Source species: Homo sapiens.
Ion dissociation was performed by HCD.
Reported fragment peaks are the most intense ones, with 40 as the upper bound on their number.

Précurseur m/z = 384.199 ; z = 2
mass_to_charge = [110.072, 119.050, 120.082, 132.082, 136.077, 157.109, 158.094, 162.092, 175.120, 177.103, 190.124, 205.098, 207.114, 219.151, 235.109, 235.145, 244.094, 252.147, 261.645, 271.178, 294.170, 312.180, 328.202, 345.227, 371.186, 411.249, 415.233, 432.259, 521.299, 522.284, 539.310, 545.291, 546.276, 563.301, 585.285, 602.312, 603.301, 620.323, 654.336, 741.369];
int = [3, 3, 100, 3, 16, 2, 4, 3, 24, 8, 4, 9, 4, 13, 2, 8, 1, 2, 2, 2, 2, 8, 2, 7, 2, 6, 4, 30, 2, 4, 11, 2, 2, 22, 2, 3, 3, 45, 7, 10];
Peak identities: y1 at 175.120 | y3 at 345.227 | y4 at 432.259 | y5 at 563.301 | y6 at 620.323 | b2 at 205.098 | y1-H2O at 157.109 | y1-NH3 at 158.094 | y2-NH3 at 271.178 | y3-NH3 at 328.202 | y4-NH3 at 415.233 | y5-H2O at 545.291 | y5-NH3 at 546.276 | y6-H2O at 602.312 | y6-NH3 at 603.301 | a2 at 177.103 | imm F at 120.082
Peptide: FGMSGLR
Reliability: 0.99
Modifications: none | Elemental formula: C33H54N10O9S | Theoretical neutral mass: 766.3796 Da | Bond coverage: 5 of 6 | Protein match: 1-aminocyclopropane-1-carboxylate synthase-like protein 1 (ACCS, Q96QU6) | Location: 325-331 | Organism: Homo sapiens | Neutral mass: 766.383 Da